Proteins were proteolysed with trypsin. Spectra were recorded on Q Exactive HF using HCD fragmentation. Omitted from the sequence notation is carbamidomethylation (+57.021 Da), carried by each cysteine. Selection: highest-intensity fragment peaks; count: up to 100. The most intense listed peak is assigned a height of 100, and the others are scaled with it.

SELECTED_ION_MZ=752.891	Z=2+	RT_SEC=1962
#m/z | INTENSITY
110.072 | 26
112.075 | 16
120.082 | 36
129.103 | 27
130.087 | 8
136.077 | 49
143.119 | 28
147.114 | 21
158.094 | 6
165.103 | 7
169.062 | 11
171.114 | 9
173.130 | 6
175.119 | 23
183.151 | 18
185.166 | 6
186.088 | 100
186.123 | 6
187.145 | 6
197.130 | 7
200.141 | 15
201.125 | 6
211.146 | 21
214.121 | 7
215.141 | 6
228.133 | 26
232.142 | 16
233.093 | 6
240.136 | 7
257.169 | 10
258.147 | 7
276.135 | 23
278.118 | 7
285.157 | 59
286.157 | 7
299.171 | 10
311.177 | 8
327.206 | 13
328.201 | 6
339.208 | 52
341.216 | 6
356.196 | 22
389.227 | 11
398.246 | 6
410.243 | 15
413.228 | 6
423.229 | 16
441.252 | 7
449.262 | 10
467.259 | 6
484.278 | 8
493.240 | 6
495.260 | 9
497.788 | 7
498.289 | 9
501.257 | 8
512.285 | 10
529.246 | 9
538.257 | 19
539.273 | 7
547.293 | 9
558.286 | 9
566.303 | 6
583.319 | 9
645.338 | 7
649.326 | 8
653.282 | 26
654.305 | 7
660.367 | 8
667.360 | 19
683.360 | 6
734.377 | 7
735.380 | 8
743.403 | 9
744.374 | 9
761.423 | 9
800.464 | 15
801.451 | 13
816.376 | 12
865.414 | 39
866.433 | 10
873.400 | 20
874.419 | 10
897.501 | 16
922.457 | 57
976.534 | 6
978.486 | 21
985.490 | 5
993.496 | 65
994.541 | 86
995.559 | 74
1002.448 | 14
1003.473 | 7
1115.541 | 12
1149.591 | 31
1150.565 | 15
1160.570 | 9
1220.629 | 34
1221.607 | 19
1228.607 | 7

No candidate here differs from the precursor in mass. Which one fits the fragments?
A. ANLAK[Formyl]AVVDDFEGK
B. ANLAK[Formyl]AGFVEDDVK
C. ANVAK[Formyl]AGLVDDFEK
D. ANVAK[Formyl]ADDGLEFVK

ANVAK[Formyl]AGLVDDFEK, labeled C.

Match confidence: 90%
Fragment assignments: 186.088 [b2+]; 993.496 [y9+]; 285.157 [b3+]; 922.457 [y8+]; 120.082 [imm(F)]; 1220.629 [y11+]; 1149.591 [y10+]; 129.103 [y1-H2O+]; 653.282 [y5+]; 356.196 [b4+]; 147.114 [y1+]; 538.257 [y4+]; 423.229 [y3+]; 327.206 [int. VAK[Formyl]]; 169.062 [b2-NH3+]; 299.171 [int. AK[Formyl]A]; 512.285 [b5+]; 744.374 [prec-NH3++]; 583.319 [b6+]; 495.260 [b5-NH3+]; 130.087 [y1-NH3+]; 258.147 [y2-H2O+]; 328.201 [a4+]; 566.303 [b6-NH3+]; 158.094 [a2+]